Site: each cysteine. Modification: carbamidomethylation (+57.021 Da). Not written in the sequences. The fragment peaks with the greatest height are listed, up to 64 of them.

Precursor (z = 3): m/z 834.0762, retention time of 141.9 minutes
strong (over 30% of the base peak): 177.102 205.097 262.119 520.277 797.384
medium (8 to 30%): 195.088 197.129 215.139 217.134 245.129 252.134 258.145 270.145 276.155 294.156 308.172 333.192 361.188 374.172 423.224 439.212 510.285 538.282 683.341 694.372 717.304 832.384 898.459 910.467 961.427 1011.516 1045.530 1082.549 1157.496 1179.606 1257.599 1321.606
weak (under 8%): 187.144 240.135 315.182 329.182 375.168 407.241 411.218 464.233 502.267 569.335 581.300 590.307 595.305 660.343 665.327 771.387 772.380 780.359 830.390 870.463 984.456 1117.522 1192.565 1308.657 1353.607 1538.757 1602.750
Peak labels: y2 +EK 276.155 | y3 +F 423.224 | y4 +P 520.277 | y5 +Y 683.341 | y6 +N 797.384 | y7 +I 910.467 | y8 +T 1011.516 | y9 +A 1082.549 | y10 +P 1179.606 | y10++ 590.307 | y11 +E 1308.657 | y13 +FM[Oxidation] 1602.750 | b2 +GF 205.097 | b3 +G 262.119 | b4 +V 361.188 | b9 898.459 | b10 +F 1045.530 | b11 +M[Oxidation] 1192.565 | b12 +E 1321.606 | y2-H2O 258.145 | y4-H2O 502.267 | y5-H2O 665.327 | y6-NH3 780.359 | y10-H2O++ 581.300 | y13-CH4SO 1538.757 | a2 177.102 | a4 333.192 | a9 870.463 | TI-CO internal 187.144 | GH internal 195.088 | TI-H2O internal 197.129 | TI internal 215.139 | PF-CO internal 217.134 | PF internal 245.129 | PAT-H2O internal 252.134 | PAT internal 270.145 | GHV internal 294.156 | LGH internal 308.172 | TIN internal 329.182 | PFE internal 374.172 | NYP internal 375.168 | LGHV internal 407.241 | MLGH internal 439.212
First choice: GFGVMLGHVFM[Oxidation]EPATINYPFEK
Probability: 99%
Also possible: none
Modified residues: oxidation on M11
Theoretical neutral mass: 2499.1967 Da
Explained intensity: 82%
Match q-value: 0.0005
Precursor neutral mass: 2499.207 Da

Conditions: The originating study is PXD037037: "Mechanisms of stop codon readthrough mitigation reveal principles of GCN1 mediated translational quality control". Organisms in this study: Caenorhabditis elegans and Homo sapiens. Cleavage enzyme: trypsin. Acquisition: HCD on Q Exactive HF.